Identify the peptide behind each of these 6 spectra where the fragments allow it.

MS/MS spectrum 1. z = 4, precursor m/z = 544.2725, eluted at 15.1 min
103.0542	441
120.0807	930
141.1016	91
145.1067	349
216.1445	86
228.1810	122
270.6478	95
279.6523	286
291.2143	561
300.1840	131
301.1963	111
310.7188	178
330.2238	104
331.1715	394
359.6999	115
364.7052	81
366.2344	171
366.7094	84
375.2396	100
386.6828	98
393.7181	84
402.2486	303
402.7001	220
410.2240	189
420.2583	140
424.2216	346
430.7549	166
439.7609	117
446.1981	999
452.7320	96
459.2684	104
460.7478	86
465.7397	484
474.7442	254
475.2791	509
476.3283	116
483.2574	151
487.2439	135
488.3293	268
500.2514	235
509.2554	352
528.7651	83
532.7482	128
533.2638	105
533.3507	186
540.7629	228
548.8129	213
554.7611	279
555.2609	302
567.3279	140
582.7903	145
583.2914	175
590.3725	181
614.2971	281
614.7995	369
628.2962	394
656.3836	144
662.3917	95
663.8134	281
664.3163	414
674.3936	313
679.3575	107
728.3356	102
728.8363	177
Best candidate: (+144.10)-ADDK(+144.10)ETC(+57.02)FAEEGK(+114.03)K(+144.10) (0.55)
Fragment matches:
103.0542	441	unassigned
120.0807	930	F immonium
141.1016	91	unassigned
145.1067	349	unassigned
216.1445	86	b1
228.1810	122	unassigned
270.6478	95	unassigned
279.6523	286	unassigned
291.2143	561	y1
300.1840	131	unassigned
301.1963	111	unassigned
310.7188	178	unassigned
330.2238	104	unassigned
331.1715	394	b2
359.6999	115	b4(2+)
364.7052	81	unassigned
366.2344	171	unassigned
366.7094	84	unassigned
375.2396	100	unassigned
386.6828	98	unassigned
393.7181	84	unassigned
402.2486	303	unassigned
402.7001	220	unassigned
410.2240	189	unassigned
420.2583	140	unassigned
424.2216	346	b5(2+)
430.7549	166	unassigned
439.7609	117	unassigned
446.1981	999	b3
452.7320	96	unassigned
459.2684	104	unassigned
460.7478	86	unassigned
465.7397	484	b6-H2O(2+)
474.7442	254	b6(2+)
475.2791	509	unassigned
476.3283	116	unassigned
483.2574	151	unassigned
487.2439	135	unassigned
488.3293	268	unassigned
500.2514	235	unassigned
509.2554	352	unassigned
528.7651	83	unassigned
532.7482	128	unassigned
533.2638	105	unassigned
533.3507	186	unassigned
540.7629	228	unassigned
548.8129	213	unassigned
554.7611	279	b7(2+)
555.2609	302	b7(2+) M+1
567.3279	140	unassigned
582.7903	145	unassigned
583.2914	175	unassigned
590.3725	181	unassigned
614.2971	281	unassigned
614.7995	369	unassigned
628.2962	394	b8(2+)
656.3836	144	unassigned
662.3917	95	unassigned
663.8134	281	b9(2+)
664.3163	414	y9(2+)
674.3936	313	unassigned
679.3575	107	unassigned
728.3356	102	b10(2+)
728.8363	177	y10(2+)

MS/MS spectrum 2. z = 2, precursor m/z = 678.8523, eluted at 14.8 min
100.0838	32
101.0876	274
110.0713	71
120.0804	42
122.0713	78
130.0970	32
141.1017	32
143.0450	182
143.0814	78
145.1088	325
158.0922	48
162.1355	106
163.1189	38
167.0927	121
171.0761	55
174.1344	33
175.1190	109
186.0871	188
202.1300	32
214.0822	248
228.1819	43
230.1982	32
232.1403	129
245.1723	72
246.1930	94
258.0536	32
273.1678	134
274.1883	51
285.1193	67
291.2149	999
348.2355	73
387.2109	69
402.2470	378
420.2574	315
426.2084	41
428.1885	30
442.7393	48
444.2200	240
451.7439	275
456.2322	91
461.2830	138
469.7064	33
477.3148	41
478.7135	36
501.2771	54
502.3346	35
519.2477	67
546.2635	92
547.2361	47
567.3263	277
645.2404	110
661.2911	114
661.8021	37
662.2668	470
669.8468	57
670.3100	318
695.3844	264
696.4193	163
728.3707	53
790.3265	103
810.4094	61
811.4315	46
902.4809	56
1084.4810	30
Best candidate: (+144.10)-GAGTDDH(+57.02)TLIR (0.40)
Fragment matches:
100.0838	32	unassigned
101.0876	274	unassigned
110.0713	71	H immonium
120.0804	42	unassigned
122.0713	78	unassigned
130.0970	32	unassigned
141.1017	32	unassigned
143.0450	182	unassigned
143.0814	78	unassigned
145.1088	325	cleaved tag
158.0922	48	y1-NH3
162.1355	106	unassigned
163.1189	38	unassigned
167.0927	121	unassigned
171.0761	55	unassigned
174.1344	33	a1
175.1190	109	y1
186.0871	188	unassigned
202.1300	32	b1
214.0822	248	unassigned
228.1819	43	unassigned
230.1982	32	unassigned
232.1403	129	unassigned
245.1723	72	a2
246.1930	94	unassigned
258.0536	32	unassigned
273.1678	134	b2
274.1883	51	unassigned
285.1193	67	unassigned
291.2149	999	unassigned
348.2355	73	unassigned
387.2109	69	unassigned
402.2470	378	unassigned
420.2574	315	unassigned
426.2084	41	unassigned
428.1885	30	b7(2+)
442.7393	48	unassigned
444.2200	240	unassigned
451.7439	275	unassigned
456.2322	91	unassigned
461.2830	138	unassigned
469.7064	33	b8-H2O(2+)
477.3148	41	unassigned
478.7135	36	b8(2+)
501.2771	54	unassigned
502.3346	35	y4
519.2477	67	unassigned
546.2635	92	b5
547.2361	47	unassigned
567.3263	277	unassigned
645.2404	110	unassigned
661.2911	114	b6
661.8021	37	unassigned
662.2668	470	unassigned
669.8468	57	p-H2O(2+)
670.3100	318	unassigned
695.3844	264	unassigned
696.4193	163	y5
728.3707	53	unassigned
790.3265	103	unassigned
810.4094	61	unassigned
811.4315	46	unassigned
902.4809	56	unassigned
1084.4810	30	unassigned

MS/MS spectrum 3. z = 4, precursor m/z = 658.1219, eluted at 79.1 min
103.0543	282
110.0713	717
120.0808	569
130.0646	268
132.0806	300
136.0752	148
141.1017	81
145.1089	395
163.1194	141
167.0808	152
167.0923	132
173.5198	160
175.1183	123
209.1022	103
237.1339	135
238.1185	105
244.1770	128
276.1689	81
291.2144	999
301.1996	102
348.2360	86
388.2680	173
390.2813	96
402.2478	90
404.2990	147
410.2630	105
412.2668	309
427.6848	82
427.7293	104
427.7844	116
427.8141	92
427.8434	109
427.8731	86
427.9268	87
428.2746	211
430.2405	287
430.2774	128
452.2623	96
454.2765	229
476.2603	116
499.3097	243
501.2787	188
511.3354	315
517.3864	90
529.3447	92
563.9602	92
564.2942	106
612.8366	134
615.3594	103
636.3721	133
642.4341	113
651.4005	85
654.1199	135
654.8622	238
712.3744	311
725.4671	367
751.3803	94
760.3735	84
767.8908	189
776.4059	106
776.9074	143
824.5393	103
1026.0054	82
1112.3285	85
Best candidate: (+144.10)-VVSVLTVVHQDWLN(-17.03)GK(+144.10)EYK(+144.10) (0.70)
Fragment matches:
103.0543	282	unassigned
110.0713	717	H immonium
120.0808	569	unassigned
130.0646	268	unassigned
132.0806	300	unassigned
136.0752	148	Y immonium
141.1017	81	unassigned
145.1089	395	cleaved tag
163.1194	141	unassigned
167.0808	152	unassigned
167.0923	132	unassigned
173.5198	160	unassigned
175.1183	123	unassigned
209.1022	103	unassigned
237.1339	135	unassigned
238.1185	105	unassigned
244.1770	128	b1
276.1689	81	unassigned
291.2144	999	y1
301.1996	102	unassigned
348.2360	86	unassigned
388.2680	173	unassigned
390.2813	96	unassigned
402.2478	90	unassigned
404.2990	147	unassigned
410.2630	105	unassigned
412.2668	309	b3-H2O
427.6848	82	unassigned
427.7293	104	unassigned
427.7844	116	unassigned
427.8141	92	unassigned
427.8434	109	unassigned
427.8731	86	unassigned
427.9268	87	unassigned
428.2746	211	unassigned
430.2405	287	unassigned
430.2774	128	b3
452.2623	96	unassigned
454.2765	229	y2
476.2603	116	unassigned
499.3097	243	unassigned
501.2787	188	unassigned
511.3354	315	b4-H2O
517.3864	90	unassigned
529.3447	92	b4
563.9602	92	unassigned
564.2942	106	unassigned
612.8366	134	unassigned
615.3594	103	unassigned
636.3721	133	unassigned
642.4341	113	b5
651.4005	85	unassigned
654.1199	135	unassigned
654.8622	238	y8(2+)
712.3744	311	y9(2+)
725.4671	367	b6-H2O
751.3803	94	unassigned
760.3735	84	unassigned
767.8908	189	y10-NH3(2+)
776.4059	106	y10(2+)
776.9074	143	y10(2+) M+1
824.5393	103	b7-H2O
1026.0054	82	unassigned
1112.3285	85	unassigned

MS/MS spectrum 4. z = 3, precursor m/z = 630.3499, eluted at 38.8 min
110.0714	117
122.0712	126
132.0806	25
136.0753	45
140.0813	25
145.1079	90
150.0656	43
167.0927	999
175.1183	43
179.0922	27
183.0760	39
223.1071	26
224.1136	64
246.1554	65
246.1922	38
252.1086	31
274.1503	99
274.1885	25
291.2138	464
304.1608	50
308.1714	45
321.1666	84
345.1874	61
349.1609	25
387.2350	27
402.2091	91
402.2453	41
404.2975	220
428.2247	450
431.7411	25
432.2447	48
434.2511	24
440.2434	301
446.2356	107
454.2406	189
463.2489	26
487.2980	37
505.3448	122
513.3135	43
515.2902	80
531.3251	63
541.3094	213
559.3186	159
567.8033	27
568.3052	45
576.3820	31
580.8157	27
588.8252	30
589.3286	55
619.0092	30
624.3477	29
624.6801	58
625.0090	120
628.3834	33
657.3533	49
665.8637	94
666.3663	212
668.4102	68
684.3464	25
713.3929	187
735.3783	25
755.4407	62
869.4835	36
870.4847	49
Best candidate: (+144.10)-EATIPGH(+57.02)LNSYTIK(+144.10) (0.75)
Fragment matches:
110.0714	117	H immonium
122.0712	126	unassigned
132.0806	25	unassigned
136.0753	45	Y immonium
140.0813	25	unassigned
145.1079	90	cleaved tag
150.0656	43	unassigned
167.0927	999	unassigned
175.1183	43	unassigned
179.0922	27	unassigned
183.0760	39	unassigned
223.1071	26	unassigned
224.1136	64	int GH(+57.02)-CO
246.1554	65	a1
246.1922	38	unassigned
252.1086	31	int GH(+57.02)
274.1503	99	b1
274.1885	25	y1-NH3
291.2138	464	y1
304.1608	50	unassigned
308.1714	45	int H(+57.02)L
321.1666	84	unassigned
345.1874	61	b2
349.1609	25	int PGH(+57.02)
387.2350	27	unassigned
402.2091	91	unassigned
402.2453	41	unassigned
404.2975	220	y2
428.2247	450	b3-H2O
431.7411	25	unassigned
432.2447	48	unassigned
434.2511	24	unassigned
440.2434	301	unassigned
446.2356	107	b3
454.2406	189	b7(2+)
463.2489	26	unassigned
487.2980	37	unassigned
505.3448	122	y3
513.3135	43	unassigned
515.2902	80	unassigned
531.3251	63	a4
541.3094	213	b4-H2O
559.3186	159	b4
567.8033	27	b9(2+)
568.3052	45	unassigned
576.3820	31	unassigned
580.8157	27	unassigned
588.8252	30	y8(2+)
589.3286	55	unassigned
619.0092	30	unassigned
624.3477	29	p-H2O(3+)
624.6801	58	p-H2O(3+) M+1
625.0090	120	p-H2O(3+) M+2
628.3834	33	unassigned
657.3533	49	y10-NH3(2+)
665.8637	94	y10(2+)
666.3663	212	unassigned
668.4102	68	y4
684.3464	25	unassigned
713.3929	187	b6
735.3783	25	unassigned
755.4407	62	y5
869.4835	36	y6
870.4847	49	unassigned

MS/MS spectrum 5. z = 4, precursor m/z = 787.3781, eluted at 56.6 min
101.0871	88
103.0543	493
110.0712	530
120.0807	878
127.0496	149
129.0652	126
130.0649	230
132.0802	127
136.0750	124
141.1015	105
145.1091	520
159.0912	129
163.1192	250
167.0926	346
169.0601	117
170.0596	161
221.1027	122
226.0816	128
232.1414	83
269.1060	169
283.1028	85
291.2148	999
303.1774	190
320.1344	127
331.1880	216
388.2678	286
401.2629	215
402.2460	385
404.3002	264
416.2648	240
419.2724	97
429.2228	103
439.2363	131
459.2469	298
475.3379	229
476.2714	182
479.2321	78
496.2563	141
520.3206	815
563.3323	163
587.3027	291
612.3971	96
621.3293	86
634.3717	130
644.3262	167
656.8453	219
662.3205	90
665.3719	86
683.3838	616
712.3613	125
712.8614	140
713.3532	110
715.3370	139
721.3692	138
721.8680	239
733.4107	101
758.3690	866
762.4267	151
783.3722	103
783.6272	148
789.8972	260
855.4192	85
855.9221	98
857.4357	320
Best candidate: (+144.10)-WQQGNVFSC(+57.02)SVMHEALHNH(+57.02)YTQK(+144.10) (0.70); else (+144.10)-WQQGNVFSC(+57.02)SVMHEALH(+57.02)NHYTQK(+144.10) (0.05)
Fragment matches under the best match:
101.0871	88	unassigned
103.0543	493	unassigned
110.0712	530	H immonium
120.0807	878	F immonium
127.0496	149	unassigned
129.0652	126	unassigned
130.0649	230	unassigned
132.0802	127	unassigned
136.0750	124	Y immonium
141.1015	105	unassigned
145.1091	520	cleaved tag
159.0912	129	W immonium
163.1192	250	unassigned
167.0926	346	unassigned
169.0601	117	unassigned
170.0596	161	unassigned
221.1027	122	unassigned
226.0816	128	unassigned
232.1414	83	unassigned
269.1060	169	int MH
283.1028	85	unassigned
291.2148	999	y1
303.1774	190	unassigned
320.1344	127	unassigned
331.1880	216	b1
388.2678	286	unassigned
401.2629	215	y2-H2O
402.2460	385	y2-NH3
404.3002	264	unassigned
416.2648	240	unassigned
419.2724	97	y2
429.2228	103	unassigned
439.2363	131	y5(2+)
459.2469	298	b2
475.3379	229	unassigned
476.2714	182	unassigned
479.2321	78	unassigned
496.2563	141	y6(2+)
520.3206	815	y3
563.3323	163	unassigned
587.3027	291	b3
612.3971	96	unassigned
621.3293	86	y8(2+)
634.3717	130	unassigned
644.3262	167	b4
656.8453	219	y9(2+)
662.3205	90	unassigned
665.3719	86	y4-H2O
683.3838	616	y4
712.3613	125	y10-H2O(2+)
712.8614	140	y10-NH3(2+)
713.3532	110	unassigned
715.3370	139	unassigned
721.3692	138	y10(2+)
721.8680	239	y10(2+) M+1
733.4107	101	unassigned
758.3690	866	b5
762.4267	151	unassigned
783.3722	103	unassigned
783.6272	148	unassigned
789.8972	260	y11(2+)
855.4192	85	y12(2+)
855.9221	98	y12(2+) M+1
857.4357	320	b6

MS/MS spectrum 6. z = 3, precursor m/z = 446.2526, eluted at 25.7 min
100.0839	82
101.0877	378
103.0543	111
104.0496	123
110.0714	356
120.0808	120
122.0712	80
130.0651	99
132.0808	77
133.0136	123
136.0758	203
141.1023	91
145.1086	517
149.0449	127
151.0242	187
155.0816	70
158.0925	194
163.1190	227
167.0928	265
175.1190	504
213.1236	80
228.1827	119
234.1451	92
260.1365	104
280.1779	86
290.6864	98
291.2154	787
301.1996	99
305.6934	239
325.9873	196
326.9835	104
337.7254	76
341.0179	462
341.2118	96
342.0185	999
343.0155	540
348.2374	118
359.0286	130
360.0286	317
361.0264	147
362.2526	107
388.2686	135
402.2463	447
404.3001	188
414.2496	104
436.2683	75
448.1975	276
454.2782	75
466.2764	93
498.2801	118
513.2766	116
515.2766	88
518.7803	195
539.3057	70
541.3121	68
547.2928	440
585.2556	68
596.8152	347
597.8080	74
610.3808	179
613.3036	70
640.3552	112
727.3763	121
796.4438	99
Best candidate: (+144.10)-VGPE(+14.02)ADK(+144.10)YR (0.85)
Modified residues: an iTRAQ 4-plex tag on the N-terminus, methylation on E4 and an iTRAQ 4-plex tag on K7
Mass error: -2.3 ppm
Taxon: Homo sapiens
Fragment matches:
100.0839	82	unassigned
101.0877	378	unassigned
103.0543	111	unassigned
104.0496	123	unassigned
110.0714	356	unassigned
120.0808	120	unassigned
122.0712	80	unassigned
130.0651	99	unassigned
132.0808	77	unassigned
133.0136	123	unassigned
136.0758	203	Y immonium
141.1023	91	unassigned
145.1086	517	cleaved tag
149.0449	127	unassigned
151.0242	187	unassigned
155.0816	70	unassigned
158.0925	194	y1-NH3
163.1190	227	unassigned
167.0928	265	unassigned
175.1190	504	y1
213.1236	80	unassigned
228.1827	119	unassigned
234.1451	92	unassigned
260.1365	104	unassigned
280.1779	86	unassigned
290.6864	98	unassigned
291.2154	787	unassigned
301.1996	99	b2
305.6934	239	y3(2+)
325.9873	196	unassigned
326.9835	104	unassigned
337.7254	76	unassigned
341.0179	462	unassigned
341.2118	96	unassigned
342.0185	999	unassigned
343.0155	540	unassigned
348.2374	118	unassigned
359.0286	130	unassigned
360.0286	317	unassigned
361.0264	147	unassigned
362.2526	107	unassigned
388.2686	135	unassigned
402.2463	447	unassigned
404.3001	188	unassigned
414.2496	104	unassigned
436.2683	75	unassigned
448.1975	276	unassigned
454.2782	75	unassigned
466.2764	93	unassigned
498.2801	118	unassigned
513.2766	116	unassigned
515.2766	88	unassigned
518.7803	195	y7(2+)
539.3057	70	unassigned
541.3121	68	b4
547.2928	440	y8(2+)
585.2556	68	unassigned
596.8152	347	unassigned
597.8080	74	unassigned
610.3808	179	y3
613.3036	70	unassigned
640.3552	112	unassigned
727.3763	121	b6
796.4438	99	y5

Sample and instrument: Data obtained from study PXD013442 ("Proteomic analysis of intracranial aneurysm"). The sample material stems from Homo sapiens. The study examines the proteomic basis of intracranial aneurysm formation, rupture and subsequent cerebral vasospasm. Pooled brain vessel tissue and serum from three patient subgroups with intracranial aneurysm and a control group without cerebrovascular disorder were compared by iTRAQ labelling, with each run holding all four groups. Experimental condition: material: brain vessel tissue; groups in itraq mix: control and three intracranial aneurysm subgroups (pooled). Proteins were subjected to digestion with trypsin. Acquisition details: instrument LTQ Orbitrap, fragmentation HCD.